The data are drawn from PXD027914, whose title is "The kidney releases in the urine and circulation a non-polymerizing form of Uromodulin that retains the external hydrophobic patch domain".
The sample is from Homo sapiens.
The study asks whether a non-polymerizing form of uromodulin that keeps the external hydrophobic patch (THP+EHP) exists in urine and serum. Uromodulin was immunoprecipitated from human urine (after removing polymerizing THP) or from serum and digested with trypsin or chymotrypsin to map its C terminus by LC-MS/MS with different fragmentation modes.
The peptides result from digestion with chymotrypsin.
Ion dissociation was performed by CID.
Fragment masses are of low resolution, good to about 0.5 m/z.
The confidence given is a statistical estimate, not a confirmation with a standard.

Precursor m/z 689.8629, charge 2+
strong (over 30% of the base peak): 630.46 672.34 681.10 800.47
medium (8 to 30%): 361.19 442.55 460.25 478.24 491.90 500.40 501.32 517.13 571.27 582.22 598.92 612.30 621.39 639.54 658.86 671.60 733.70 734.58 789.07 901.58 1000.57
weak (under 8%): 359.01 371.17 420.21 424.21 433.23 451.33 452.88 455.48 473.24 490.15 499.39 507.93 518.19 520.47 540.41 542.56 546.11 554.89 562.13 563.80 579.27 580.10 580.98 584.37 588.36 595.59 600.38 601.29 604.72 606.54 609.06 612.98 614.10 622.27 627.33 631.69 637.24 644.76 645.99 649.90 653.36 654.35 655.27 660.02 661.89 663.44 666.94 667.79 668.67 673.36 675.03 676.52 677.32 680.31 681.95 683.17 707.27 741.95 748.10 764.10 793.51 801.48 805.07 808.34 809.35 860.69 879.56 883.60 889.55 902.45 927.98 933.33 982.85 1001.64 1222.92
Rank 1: RITEATKTVGSDT (near certain)
Calculated monoisotopic mass: 1377.7100 Da; Matched intensity: 44%; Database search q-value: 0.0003; From protein: Kininogen-1 (KNG1, P01042); Protein's organism: Homo sapiens; Precursor neutral mass: 1377.711 Da; Termini: one end was not made by the enzyme
Assigned peaks:
y4-H2O: 361.19
b3: 371.17
y5-H2O: 460.25
y5: 478.24
b4: 500.40
b5: 571.27
y6: 579.27
y12^2: 612.30
b12^2: 630.46
b6-H2O: 654.35
b6: 672.34
b6 isotope: 673.36
precursor-H2O^2: 681.10
y7: 707.27
b7: 800.47
b7 isotope: 801.48
y8: 808.34
y8 isotope: 809.35
b8: 901.58
b8 isotope: 902.45
b9: 1000.57
b9 isotope: 1001.64